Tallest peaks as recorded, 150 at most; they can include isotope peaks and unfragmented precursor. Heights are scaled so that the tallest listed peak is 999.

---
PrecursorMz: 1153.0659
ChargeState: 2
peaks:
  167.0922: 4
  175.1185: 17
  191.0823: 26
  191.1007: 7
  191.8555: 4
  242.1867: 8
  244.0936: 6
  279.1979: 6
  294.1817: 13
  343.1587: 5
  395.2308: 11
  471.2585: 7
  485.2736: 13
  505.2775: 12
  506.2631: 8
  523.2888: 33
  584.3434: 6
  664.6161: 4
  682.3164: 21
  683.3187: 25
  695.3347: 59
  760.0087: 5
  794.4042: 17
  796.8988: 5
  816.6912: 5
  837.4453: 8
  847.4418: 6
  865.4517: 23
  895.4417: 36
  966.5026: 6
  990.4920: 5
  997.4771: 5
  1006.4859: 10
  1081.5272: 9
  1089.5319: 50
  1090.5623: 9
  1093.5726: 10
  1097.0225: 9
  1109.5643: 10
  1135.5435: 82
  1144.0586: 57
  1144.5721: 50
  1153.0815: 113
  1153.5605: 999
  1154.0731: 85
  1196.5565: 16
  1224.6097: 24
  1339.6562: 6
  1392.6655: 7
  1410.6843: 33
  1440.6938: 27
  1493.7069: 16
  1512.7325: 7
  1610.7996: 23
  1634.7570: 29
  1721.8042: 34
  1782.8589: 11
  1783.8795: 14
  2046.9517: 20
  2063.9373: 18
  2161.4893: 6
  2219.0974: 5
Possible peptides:
1) LKQDVSH(+57.02)TDDTITVGDQTFK: 90%
Formula: C98H157N27O37
Precursor mass error: -2.7 ppm
Matched intensity: 28%
Cleavages seen: 14 of 19
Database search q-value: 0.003
Protein's organism: Streptomyces rimosus
Marked peaks:
294.1817 y2
395.2308 y3
523.2888 y4
695.3347 y6
794.4042 y7
895.4417 y8
1224.6097 y11
1339.6562 y12
1440.6938 y13
1634.7570 y14
1721.8042 y15
2063.9373 y18
242.1867 b2
485.2736 b4
584.3434 b5
865.4517 b7
966.5026 b8
1081.5272 b9
1196.5565 b10
1410.6843 b12
1610.7996 b14
1782.8589 b16
1006.4859 b18(2+)
505.2775 y4-H2O
506.2631 y4-NH3
2046.9517 y18-NH3
847.4418 b7-H2O
1392.6655 b12-H2O
1493.7069 b13-H2O
796.8988 b14-H2O(2+)
997.4771 b18-H2O(2+)
1144.0586 p-H2O(2+)
244.0936 int. QD
471.2585 int. KQDV

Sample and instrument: The sample was taken from Streptomyces rimosus subsp. rimosus. Conditions of this sample: material: cells. Proteolysis: trypsin. Instrument used: Q Exactive HF. Where isotope peaks gave a fragment's charge, it was converted to its singly charged m/z.